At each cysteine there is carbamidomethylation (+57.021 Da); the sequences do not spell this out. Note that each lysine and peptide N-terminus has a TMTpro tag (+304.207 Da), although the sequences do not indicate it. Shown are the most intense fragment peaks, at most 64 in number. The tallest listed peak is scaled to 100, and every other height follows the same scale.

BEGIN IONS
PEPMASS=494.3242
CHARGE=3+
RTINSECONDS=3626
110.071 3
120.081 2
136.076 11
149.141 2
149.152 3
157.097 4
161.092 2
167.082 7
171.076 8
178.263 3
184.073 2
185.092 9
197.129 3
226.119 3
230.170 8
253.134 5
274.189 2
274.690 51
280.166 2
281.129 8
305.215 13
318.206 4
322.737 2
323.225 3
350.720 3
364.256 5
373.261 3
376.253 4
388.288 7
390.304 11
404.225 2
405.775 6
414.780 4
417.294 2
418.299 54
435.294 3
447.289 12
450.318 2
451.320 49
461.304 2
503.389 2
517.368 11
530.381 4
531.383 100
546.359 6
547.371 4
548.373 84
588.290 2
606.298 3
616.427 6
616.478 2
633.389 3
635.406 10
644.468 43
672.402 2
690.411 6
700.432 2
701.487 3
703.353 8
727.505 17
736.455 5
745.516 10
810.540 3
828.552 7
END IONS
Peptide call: LLLTTSPK (confidence 0.45); else LLLTTPSK (confidence 0.30); else anything else (confidence 0.25)
Measured neutral mass: 1479.951 Da
Fragment annotation for the leading candidate: 157.097 = int(SP-CO), 167.082 = int(SP-H2O), 185.092 = int(SP), 274.690 = y2(2+), 305.215 = whole tag, 318.206 = y3(2+), 390.304 = a1, 418.299 = b1, 451.320 = y1, 503.389 = a2, 531.383 = b2, 548.373 = y2, 616.478 = a3, 635.406 = y3, 644.468 = b3, 727.505 = b4-H2O, 736.455 = y4, 745.516 = b4, 828.552 = b5-H2O

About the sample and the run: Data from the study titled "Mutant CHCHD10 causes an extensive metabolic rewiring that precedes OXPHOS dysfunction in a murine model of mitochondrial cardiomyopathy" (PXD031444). Sample: Mus musculus. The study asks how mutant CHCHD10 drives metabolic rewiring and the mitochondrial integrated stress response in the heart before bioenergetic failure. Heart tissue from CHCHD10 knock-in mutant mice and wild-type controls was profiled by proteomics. Recorded for this sample: material: heart. Proteins were subjected to digestion with trypsin. The spectra come from Orbitrap Fusion Lumos, and fragmentation was by HCD.